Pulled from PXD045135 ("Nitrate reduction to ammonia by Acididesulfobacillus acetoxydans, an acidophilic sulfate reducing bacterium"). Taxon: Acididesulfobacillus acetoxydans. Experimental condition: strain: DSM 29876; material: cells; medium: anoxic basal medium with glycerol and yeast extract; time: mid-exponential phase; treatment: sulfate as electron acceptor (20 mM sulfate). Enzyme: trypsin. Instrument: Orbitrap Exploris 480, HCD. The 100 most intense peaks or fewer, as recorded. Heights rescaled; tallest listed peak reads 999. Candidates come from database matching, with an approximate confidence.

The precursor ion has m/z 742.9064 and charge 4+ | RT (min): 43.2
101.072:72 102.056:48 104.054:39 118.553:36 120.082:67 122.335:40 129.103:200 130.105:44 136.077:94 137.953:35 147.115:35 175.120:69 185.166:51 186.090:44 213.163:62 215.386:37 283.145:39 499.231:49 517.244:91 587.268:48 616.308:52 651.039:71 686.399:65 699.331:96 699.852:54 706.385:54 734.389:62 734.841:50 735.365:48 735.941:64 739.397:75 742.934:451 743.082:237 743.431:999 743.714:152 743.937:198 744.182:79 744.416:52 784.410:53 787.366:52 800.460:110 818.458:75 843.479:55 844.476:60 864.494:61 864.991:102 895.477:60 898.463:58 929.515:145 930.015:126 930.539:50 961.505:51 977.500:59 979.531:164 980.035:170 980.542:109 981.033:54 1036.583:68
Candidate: PANSFPVANLTEQEVAEIKSLEKALNR [0.90]
Mods: none
Chemical formula: C130H214N36O43
Theoretical neutral mass: 2967.5665 Da
Explained intensity: 25%
Bonds covered: 11 of 26
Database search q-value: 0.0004
Taxon: Acididesulfobacillus acetoxydans
Identified fragments:
175.120 → y1 +R
930.539 → y8
686.399 → y12^2+
735.941 → y13^2+ +V
800.460 → y14^2+ +E
864.494 → y15^2+ +Q
979.531 → y17^2+ +TE
283.145 → b3 +PAN
517.244 → b5 +SF
784.410 → b8 +PVA
898.463 → b9 +N
499.231 → b5-H2O
101.072 → imm(Q)
102.056 → imm(E)
120.082 → imm(F)
864.991 → y15^2+ isotope
980.035 → y17^2+ isotope
980.542 → y17^2+ 2nd isotope